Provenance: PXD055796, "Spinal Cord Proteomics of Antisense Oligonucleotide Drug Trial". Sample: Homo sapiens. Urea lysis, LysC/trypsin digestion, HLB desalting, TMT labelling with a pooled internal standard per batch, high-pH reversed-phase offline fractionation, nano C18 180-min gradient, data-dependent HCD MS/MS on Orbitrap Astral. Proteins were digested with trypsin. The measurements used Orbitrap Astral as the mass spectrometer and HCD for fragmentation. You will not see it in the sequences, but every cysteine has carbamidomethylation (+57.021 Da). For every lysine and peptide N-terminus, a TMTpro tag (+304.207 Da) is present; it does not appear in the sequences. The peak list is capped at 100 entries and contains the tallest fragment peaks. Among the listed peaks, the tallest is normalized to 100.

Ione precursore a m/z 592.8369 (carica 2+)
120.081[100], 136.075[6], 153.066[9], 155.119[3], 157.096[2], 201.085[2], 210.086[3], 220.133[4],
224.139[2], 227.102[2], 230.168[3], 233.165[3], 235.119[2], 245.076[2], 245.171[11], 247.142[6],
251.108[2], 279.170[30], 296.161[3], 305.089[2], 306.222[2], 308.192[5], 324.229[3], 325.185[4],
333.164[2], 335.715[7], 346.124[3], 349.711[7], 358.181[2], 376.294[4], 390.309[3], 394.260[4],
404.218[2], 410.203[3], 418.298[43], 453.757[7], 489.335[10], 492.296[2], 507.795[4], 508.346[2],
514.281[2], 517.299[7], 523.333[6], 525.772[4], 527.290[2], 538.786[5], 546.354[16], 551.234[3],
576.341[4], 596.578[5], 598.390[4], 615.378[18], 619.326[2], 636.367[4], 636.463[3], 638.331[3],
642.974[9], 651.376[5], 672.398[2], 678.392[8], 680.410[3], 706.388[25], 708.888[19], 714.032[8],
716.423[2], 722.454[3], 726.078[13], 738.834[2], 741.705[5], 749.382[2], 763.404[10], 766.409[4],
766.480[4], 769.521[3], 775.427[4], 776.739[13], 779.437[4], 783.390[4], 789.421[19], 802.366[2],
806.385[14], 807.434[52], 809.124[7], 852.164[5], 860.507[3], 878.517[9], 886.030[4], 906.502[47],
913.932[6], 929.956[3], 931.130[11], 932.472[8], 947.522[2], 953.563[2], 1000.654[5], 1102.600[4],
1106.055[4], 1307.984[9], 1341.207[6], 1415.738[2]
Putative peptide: LAGCTVFI
Match probability: 98%
Modified residues: only the fixed ones
Monoisotopic mass: 1183.6596 Da
Explained intensity: 46%
Species: Homo sapiens
Observed mass: 1183.659 Da
Peptide ends: one end was not made by the enzyme
Order taken from the database: F7-I8
Ion assignments: 120.08 is F immonium, 247.14 is int(VF), 279.17 is y2, 418.30 is b1, 489.34 is b2, 546.35 is b3, 678.39 is a4, 706.39 is b4, 779.44 is a5, 789.42 is b5-H2O, 807.43 is b5, 906.50 is b6